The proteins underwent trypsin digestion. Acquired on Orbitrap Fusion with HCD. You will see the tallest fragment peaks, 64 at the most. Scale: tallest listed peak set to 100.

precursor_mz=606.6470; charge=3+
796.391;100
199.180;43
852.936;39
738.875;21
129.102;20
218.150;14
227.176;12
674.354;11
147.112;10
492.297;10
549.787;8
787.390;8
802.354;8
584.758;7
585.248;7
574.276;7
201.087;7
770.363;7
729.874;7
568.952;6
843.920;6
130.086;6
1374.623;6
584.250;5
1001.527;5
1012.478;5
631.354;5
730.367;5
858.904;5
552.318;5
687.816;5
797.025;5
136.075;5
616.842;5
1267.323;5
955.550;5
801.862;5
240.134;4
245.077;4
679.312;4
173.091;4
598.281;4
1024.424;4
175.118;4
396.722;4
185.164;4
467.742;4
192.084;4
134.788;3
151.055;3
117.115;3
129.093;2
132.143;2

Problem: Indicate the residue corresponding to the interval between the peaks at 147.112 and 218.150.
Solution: Taking the difference yields 71.038, in agreement with alanine (A), residue mass 71.037.

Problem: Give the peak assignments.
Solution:
- y13²⁺, 796.39
- a2, 199.18
- y14²⁺, 852.94
- y12²⁺, 738.88
- y1-H2O, 129.10
- y2, 218.15
- b2, 227.18
- y11²⁺, 674.35
- y1, 147.11
- y13-H2O²⁺, 787.39
- EA internal, 201.09
- y12-H2O²⁺, 729.87
- y14-H2O²⁺, 843.92
- y1-NH3, 130.09
- y12-NH3²⁺, 730.37
- y9²⁺, 552.32
- y10²⁺, 616.84
- DE internal, 245.08

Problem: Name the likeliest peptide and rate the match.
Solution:
* LLDEDEKRPFVEEAK, very high

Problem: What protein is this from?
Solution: Transcription factor SOX-15 (SOX15, O60248), residues 89 to 103.

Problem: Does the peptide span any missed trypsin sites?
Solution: 1 altogether: after K7.

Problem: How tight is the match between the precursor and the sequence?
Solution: m/z (calc) = 606.6475; error = -0.8 ppm.